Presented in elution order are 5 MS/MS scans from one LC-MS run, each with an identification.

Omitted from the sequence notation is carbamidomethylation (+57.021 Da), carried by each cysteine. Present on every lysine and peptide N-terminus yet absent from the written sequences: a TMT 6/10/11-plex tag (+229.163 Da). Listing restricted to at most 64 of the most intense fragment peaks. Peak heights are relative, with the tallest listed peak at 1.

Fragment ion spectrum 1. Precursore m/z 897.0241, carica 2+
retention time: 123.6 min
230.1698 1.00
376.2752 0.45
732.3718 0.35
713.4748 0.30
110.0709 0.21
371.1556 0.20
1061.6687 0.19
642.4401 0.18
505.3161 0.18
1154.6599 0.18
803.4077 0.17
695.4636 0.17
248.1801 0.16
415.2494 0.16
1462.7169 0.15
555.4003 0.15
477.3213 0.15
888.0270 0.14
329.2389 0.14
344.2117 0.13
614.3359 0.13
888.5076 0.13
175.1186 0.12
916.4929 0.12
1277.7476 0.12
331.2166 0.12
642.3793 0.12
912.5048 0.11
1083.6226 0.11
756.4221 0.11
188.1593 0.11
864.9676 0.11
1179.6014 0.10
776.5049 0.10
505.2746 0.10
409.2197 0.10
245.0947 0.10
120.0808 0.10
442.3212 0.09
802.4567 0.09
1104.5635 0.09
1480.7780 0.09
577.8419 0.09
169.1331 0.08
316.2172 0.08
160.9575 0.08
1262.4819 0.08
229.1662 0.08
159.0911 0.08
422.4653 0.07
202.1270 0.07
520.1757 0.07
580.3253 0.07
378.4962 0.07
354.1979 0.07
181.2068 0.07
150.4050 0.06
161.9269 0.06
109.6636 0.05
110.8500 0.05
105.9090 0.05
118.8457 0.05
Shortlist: {"NATTDALTSVLTK": "99%"}
Assignments:
230.1698 1.00 (intact tag)
376.2752 0.45 (y1)
732.3718 0.35 (b5)
713.4748 0.30 (n/a)
110.0709 0.21 (n/a)
371.1556 0.20 (n/a)
1061.6687 0.19 (y8)
642.4401 0.18 (n/a)
505.3161 0.18 (n/a)
1154.6599 0.18 (n/a)
803.4077 0.17 (b6)
695.4636 0.17 (n/a)
248.1801 0.16 (n/a)
415.2494 0.16 (b2)
1462.7169 0.15 (n/a)
555.4003 0.15 (n/a)
477.3213 0.15 (y2)
888.0270 0.14 (n/a)
329.2389 0.14 (n/a)
344.2117 0.13 (b1)
614.3359 0.13 (n/a)
888.5076 0.13 (parent-NH3 2+)
175.1186 0.12 (n/a)
916.4929 0.12 (b7)
1277.7476 0.12 (y10)
331.2166 0.12 (n/a)
642.3793 0.12 (n/a)
912.5048 0.11 (n/a)
1083.6226 0.11 (n/a)
756.4221 0.11 (n/a)
188.1593 0.11 (n/a)
864.9676 0.11 (n/a)
1179.6014 0.10 (n/a)
776.5049 0.10 (y5)
505.2746 0.10 (n/a)
409.2197 0.10 (n/a)
245.0947 0.10 (n/a)
120.0808 0.10 (n/a)
442.3212 0.09 (n/a)
802.4567 0.09 (n/a)
1104.5635 0.09 (b9)
1480.7780 0.09 (n/a)
577.8419 0.09 (n/a)
169.1331 0.08 (n/a)
316.2172 0.08 (a1)
160.9575 0.08 (n/a)
1262.4819 0.08 (n/a)
229.1662 0.08 (n/a)
159.0911 0.08 (n/a)
422.4653 0.07 (n/a)
202.1270 0.07 (n/a)
520.1757 0.07 (n/a)
580.3253 0.07 (n/a)
378.4962 0.07 (n/a)
354.1979 0.07 (n/a)
181.2068 0.07 (n/a)
150.4050 0.06 (n/a)
161.9269 0.06 (n/a)
109.6636 0.05 (n/a)
110.8500 0.05 (n/a)
105.9090 0.05 (n/a)
118.8457 0.05 (n/a)

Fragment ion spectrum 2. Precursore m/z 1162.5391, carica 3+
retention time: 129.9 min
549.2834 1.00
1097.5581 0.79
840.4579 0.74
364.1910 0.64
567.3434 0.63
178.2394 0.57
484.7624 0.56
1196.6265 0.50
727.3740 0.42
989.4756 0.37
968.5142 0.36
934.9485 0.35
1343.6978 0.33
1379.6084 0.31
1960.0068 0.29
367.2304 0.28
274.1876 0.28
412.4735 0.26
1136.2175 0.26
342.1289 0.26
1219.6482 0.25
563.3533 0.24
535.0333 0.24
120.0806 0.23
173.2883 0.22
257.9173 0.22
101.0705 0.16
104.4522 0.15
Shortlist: {"HSLCIQEVFPEDTGTYTCEAWNSAGEVR": "90%"}
Assignments:
549.2834 1.00 (b7 2+)
1097.5581 0.79 (b7)
840.4579 0.74 (b5)
364.1910 0.64 (b4 2+)
567.3434 0.63 (b3)
178.2394 0.57 (n/a)
484.7624 0.56 (b6 2+)
1196.6265 0.50 (b8)
727.3740 0.42 (b4)
989.4756 0.37 (y9)
968.5142 0.36 (b6)
934.9485 0.35 (n/a)
1343.6978 0.33 (b9)
1379.6084 0.31 (y12)
1960.0068 0.29 (n/a)
367.2304 0.28 (b1)
274.1876 0.28 (y2)
412.4735 0.26 (n/a)
1136.2175 0.26 (n/a)
342.1289 0.26 (int. PED)
1219.6482 0.25 (n/a)
563.3533 0.24 (n/a)
535.0333 0.24 (n/a)
120.0806 0.23 (imm F)
173.2883 0.22 (n/a)
257.9173 0.22 (n/a)
101.0705 0.16 (imm Q)
104.4522 0.15 (n/a)

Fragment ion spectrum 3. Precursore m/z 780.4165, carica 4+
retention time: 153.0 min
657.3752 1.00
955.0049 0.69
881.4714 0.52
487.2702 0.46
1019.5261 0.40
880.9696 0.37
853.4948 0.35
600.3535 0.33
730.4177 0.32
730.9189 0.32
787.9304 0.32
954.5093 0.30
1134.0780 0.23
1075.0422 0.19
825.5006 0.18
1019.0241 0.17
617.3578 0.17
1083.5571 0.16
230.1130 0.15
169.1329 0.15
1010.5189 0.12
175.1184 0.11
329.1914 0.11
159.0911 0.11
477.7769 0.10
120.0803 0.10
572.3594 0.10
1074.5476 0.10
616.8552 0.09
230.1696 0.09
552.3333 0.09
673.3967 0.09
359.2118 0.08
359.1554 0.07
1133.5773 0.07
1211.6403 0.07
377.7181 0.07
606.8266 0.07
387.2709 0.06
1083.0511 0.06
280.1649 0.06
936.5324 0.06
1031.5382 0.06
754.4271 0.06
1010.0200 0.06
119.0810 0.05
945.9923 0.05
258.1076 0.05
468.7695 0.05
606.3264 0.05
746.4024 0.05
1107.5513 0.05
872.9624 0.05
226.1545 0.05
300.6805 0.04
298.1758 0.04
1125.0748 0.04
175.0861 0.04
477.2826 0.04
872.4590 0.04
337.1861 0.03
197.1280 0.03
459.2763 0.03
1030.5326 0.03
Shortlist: {"EQIGPVTQEFWDNLEKETEVLR": "99%"}
Assignments:
657.3752 1.00 (b4)
955.0049 0.69 (n/a)
881.4714 0.52 (y12 2+ isotope)
487.2702 0.46 (b2)
1019.5261 0.40 (y14 2+ isotope)
880.9696 0.37 (y12 2+)
853.4948 0.35 (b6)
600.3535 0.33 (b3)
730.4177 0.32 (y10 2+)
730.9189 0.32 (y10 2+ isotope)
787.9304 0.32 (y11 2+)
954.5093 0.30 (y13 2+)
1134.0780 0.23 (n/a)
1075.0422 0.19 (y15-NH3 2+ isotope)
825.5006 0.18 (a6)
1019.0241 0.17 (y14 2+)
617.3578 0.17 (y5)
1083.5571 0.16 (y15 2+ isotope)
230.1130 0.15 (int. TQ)
169.1329 0.15 (int. PV-CO)
1010.5189 0.12 (y14-NH3 2+)
175.1184 0.11 (y1)
329.1914 0.11 (n/a)
159.0911 0.11 (imm W)
477.7769 0.10 (n/a)
120.0803 0.10 (imm F)
572.3594 0.10 (a3)
1074.5476 0.10 (y15-NH3 2+)
616.8552 0.09 (y8 2+)
230.1696 0.09 (intact tag)
552.3333 0.09 (y7 2+)
673.3967 0.09 (y9 2+)
359.2118 0.08 (b1)
359.1554 0.07 (int. TQE)
1133.5773 0.07 (y16 2+)
1211.6403 0.07 (b9)
377.7181 0.07 (n/a)
606.8266 0.07 (n/a)
387.2709 0.06 (y3)
1083.0511 0.06 (y15 2+)
280.1649 0.06 (int. PVT-H2O)
936.5324 0.06 (b7-H2O)
1031.5382 0.06 (n/a)
754.4271 0.06 (b5)
1010.0200 0.06 (y14-H2O 2+)
119.0810 0.05 (n/a)
945.9923 0.05 (y13-NH3 2+)
258.1076 0.05 (int. QE)
468.7695 0.05 (n/a)
606.3264 0.05 (n/a)
746.4024 0.05 (y6)
1107.5513 0.05 (n/a)
872.9624 0.05 (y12-NH3 2+ isotope)
226.1545 0.05 (n/a)
300.6805 0.04 (n/a)
298.1758 0.04 (int. PVT)
1125.0748 0.04 (y16-NH3 2+)
175.0861 0.04 (n/a)
477.2826 0.04 (n/a)
872.4590 0.04 (y12-NH3 2+)
337.1861 0.03 (n/a)
197.1280 0.03 (int. PV)
459.2763 0.03 (a2)
1030.5326 0.03 (n/a)

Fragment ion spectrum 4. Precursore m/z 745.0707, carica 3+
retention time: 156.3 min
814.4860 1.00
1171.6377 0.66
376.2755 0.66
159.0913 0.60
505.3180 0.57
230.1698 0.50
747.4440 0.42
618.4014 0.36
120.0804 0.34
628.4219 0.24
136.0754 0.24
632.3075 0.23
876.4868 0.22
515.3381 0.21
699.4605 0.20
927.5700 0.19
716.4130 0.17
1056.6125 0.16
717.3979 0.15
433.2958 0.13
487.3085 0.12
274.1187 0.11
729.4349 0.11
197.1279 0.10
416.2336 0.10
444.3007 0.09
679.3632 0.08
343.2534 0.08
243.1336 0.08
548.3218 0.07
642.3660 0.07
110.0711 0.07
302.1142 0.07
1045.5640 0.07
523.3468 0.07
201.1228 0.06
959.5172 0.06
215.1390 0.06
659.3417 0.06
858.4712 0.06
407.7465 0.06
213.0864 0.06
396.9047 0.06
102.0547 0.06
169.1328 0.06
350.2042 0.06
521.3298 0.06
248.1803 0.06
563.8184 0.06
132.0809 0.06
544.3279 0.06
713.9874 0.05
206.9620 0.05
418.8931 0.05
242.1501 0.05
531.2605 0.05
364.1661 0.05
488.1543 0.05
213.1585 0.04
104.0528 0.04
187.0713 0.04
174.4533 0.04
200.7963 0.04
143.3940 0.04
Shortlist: {"LTALADLEDWEELEK": "99%"}
Assignments:
814.4860 1.00 (b6)
1171.6377 0.66 (b9)
376.2755 0.66 (y1)
159.0913 0.60 (imm W)
505.3180 0.57 (y2)
230.1698 0.50 (intact tag)
747.4440 0.42 (y4)
618.4014 0.36 (y3)
120.0804 0.34 (n/a)
628.4219 0.24 (b4)
136.0754 0.24 (n/a)
632.3075 0.23 (n/a)
876.4868 0.22 (y5)
515.3381 0.21 (b3)
699.4605 0.20 (b5)
927.5700 0.19 (b7)
716.4130 0.17 (n/a)
1056.6125 0.16 (b8)
717.3979 0.15 (n/a)
433.2958 0.13 (n/a)
487.3085 0.12 (y2-H2O)
274.1187 0.11 (int. DW-CO)
729.4349 0.11 (y4-H2O)
197.1279 0.10 (n/a)
416.2336 0.10 (n/a)
444.3007 0.09 (b2)
679.3632 0.08 (n/a)
343.2534 0.08 (b1)
243.1336 0.08 (int. LE)
548.3218 0.07 (n/a)
642.3660 0.07 (n/a)
110.0711 0.07 (n/a)
302.1142 0.07 (int. DW)
1045.5640 0.07 (n/a)
523.3468 0.07 (n/a)
201.1228 0.06 (n/a)
959.5172 0.06 (n/a)
215.1390 0.06 (int. LE-CO)
659.3417 0.06 (n/a)
858.4712 0.06 (y5-H2O)
407.7465 0.06 (n/a)
213.0864 0.06 (n/a)
396.9047 0.06 (n/a)
102.0547 0.06 (imm E)
169.1328 0.06 (n/a)
350.2042 0.06 (n/a)
521.3298 0.06 (n/a)
248.1803 0.06 (n/a)
563.8184 0.06 (n/a)
132.0809 0.06 (n/a)
544.3279 0.06 (n/a)
713.9874 0.05 (n/a)
206.9620 0.05 (n/a)
418.8931 0.05 (n/a)
242.1501 0.05 (n/a)
531.2605 0.05 (n/a)
364.1661 0.05 (n/a)
488.1543 0.05 (n/a)
213.1585 0.04 (n/a)
104.0528 0.04 (n/a)
187.0713 0.04 (int. AD)
174.4533 0.04 (n/a)
200.7963 0.04 (n/a)
143.3940 0.04 (n/a)

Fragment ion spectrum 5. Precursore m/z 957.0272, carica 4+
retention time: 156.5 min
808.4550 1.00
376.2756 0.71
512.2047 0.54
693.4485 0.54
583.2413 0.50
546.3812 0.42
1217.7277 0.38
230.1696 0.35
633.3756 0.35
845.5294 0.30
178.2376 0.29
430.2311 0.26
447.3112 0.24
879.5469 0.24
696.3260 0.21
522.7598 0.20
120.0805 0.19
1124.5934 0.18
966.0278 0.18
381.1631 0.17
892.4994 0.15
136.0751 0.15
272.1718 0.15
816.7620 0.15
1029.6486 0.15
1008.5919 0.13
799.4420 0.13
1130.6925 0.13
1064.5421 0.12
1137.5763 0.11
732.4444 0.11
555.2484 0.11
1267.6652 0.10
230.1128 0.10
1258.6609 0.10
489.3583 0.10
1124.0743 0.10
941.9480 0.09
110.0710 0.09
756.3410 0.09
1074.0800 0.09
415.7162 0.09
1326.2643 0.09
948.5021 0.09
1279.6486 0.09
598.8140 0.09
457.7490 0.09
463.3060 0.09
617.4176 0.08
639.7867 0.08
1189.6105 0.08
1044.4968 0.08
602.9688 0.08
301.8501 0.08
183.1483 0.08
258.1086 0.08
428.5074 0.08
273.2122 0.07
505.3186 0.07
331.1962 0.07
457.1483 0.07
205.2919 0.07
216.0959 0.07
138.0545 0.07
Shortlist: {"GDDLQSQALTKPAFSETQASALVESVFGLK": "90%"}
Assignments:
808.4550 1.00 (b11 2+)
376.2756 0.71 (y1)
512.2047 0.54 (n/a)
693.4485 0.54 (y4)
583.2413 0.50 (n/a)
546.3812 0.42 (y3)
1217.7277 0.38 (n/a)
230.1696 0.35 (intact tag)
633.3756 0.35 (n/a)
845.5294 0.30 (n/a)
178.2376 0.29 (n/a)
430.2311 0.26 (n/a)
447.3112 0.24 (n/a)
879.5469 0.24 (y6)
696.3260 0.21 (n/a)
522.7598 0.20 (n/a)
120.0805 0.19 (imm F)
1124.5934 0.18 (b17 2+)
966.0278 0.18 (b14 2+)
381.1631 0.17 (n/a)
892.4994 0.15 (b13 2+)
136.0751 0.15 (n/a)
272.1718 0.15 (n/a)
816.7620 0.15 (n/a)
1029.6486 0.15 (n/a)
1008.5919 0.13 (y7)
799.4420 0.13 (b11-H2O 2+)
1130.6925 0.13 (n/a)
1064.5421 0.12 (n/a)
1137.5763 0.11 (n/a)
732.4444 0.11 (n/a)
555.2484 0.11 (n/a)
1267.6652 0.10 (b20 2+)
230.1128 0.10 (int. ASA)
1258.6609 0.10 (n/a)
489.3583 0.10 (y2)
1124.0743 0.10 (n/a)
941.9480 0.09 (n/a)
110.0710 0.09 (n/a)
756.3410 0.09 (n/a)
1074.0800 0.09 (b16 2+)
415.7162 0.09 (n/a)
1326.2643 0.09 (n/a)
948.5021 0.09 (n/a)
1279.6486 0.09 (n/a)
598.8140 0.09 (n/a)
457.7490 0.09 (n/a)
463.3060 0.09 (n/a)
617.4176 0.08 (n/a)
639.7867 0.08 (n/a)
1189.6105 0.08 (n/a)
1044.4968 0.08 (n/a)
602.9688 0.08 (n/a)
301.8501 0.08 (n/a)
183.1483 0.08 (n/a)
258.1086 0.08 (n/a)
428.5074 0.08 (n/a)
273.2122 0.07 (n/a)
505.3186 0.07 (n/a)
331.1962 0.07 (n/a)
457.1483 0.07 (n/a)
205.2919 0.07 (n/a)
216.0959 0.07 (n/a)
138.0545 0.07 (n/a)

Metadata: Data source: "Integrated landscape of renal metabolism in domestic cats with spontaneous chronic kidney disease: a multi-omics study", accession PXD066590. The origin of the sample is Felis catus. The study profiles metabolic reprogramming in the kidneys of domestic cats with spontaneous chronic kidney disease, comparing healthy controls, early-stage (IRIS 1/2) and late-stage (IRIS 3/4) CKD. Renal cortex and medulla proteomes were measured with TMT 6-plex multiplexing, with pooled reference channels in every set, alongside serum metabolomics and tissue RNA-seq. The sample: material: kidney cortex. Protease used: trypsin. Mass spectrometer: Orbitrap Fusion Lumos.